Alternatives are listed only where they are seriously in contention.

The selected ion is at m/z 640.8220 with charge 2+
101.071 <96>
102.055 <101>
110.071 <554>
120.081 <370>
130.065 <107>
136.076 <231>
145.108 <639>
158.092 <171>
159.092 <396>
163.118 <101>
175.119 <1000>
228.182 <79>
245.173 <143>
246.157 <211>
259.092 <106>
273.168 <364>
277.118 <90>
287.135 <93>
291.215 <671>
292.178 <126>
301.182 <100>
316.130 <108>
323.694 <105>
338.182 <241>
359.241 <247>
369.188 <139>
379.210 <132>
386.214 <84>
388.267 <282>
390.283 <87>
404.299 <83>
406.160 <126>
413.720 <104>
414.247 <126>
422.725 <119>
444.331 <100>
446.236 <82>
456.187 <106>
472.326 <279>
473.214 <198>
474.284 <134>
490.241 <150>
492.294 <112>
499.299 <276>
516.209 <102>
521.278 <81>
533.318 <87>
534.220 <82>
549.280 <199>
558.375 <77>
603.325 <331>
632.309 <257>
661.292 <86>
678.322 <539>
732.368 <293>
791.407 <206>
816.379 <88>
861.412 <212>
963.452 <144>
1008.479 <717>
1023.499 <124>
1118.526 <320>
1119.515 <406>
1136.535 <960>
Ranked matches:
1. (+144.10)-QFEEIWER 0.99
Theoretical neutral mass: 1279.6319 Da
Mass error: -1.9 ppm
Explained intensity: 48%
Bonds covered: 6 of 7
Protein match: Unconventional myosin-VI (Myo6, Q64331)
Location: 1225-1232
Order not fixed by the main ion series: W6-E7
Fragment annotation: 175.119 [y1], 490.241 [y3], 603.325 [y4], 732.368 [y5], 861.412 [y6], 1008.479 [y7], 273.168 [b1], 549.280 [b3], 678.322 [b4], 791.407 [b5], 158.092 [y1-NH3], 287.135 [y2-NH3], 473.214 [y3-NH3], 661.292 [b4-NH3], 245.173 [a1], 632.309 [p-NH3++], 259.092 [int(EE)], 277.118 [int(FE)], 316.130 [int(WE)], 406.160 [int(FEE)], 101.071 [imm(Q)], 102.055 [imm(E)], 120.081 [imm(F)], 159.092 [imm(W)], 145.108 [intact tag]

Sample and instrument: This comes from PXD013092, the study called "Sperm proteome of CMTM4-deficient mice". The sample under study is from Mus musculus. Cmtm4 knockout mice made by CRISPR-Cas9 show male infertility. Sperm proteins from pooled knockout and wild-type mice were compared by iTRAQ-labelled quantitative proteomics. The sample: material: sperm; itraq mix: Cmtm4 knockout and wild type. Proteins were cut into peptides with trypsin. What were the spectra measured on? Q Exactive.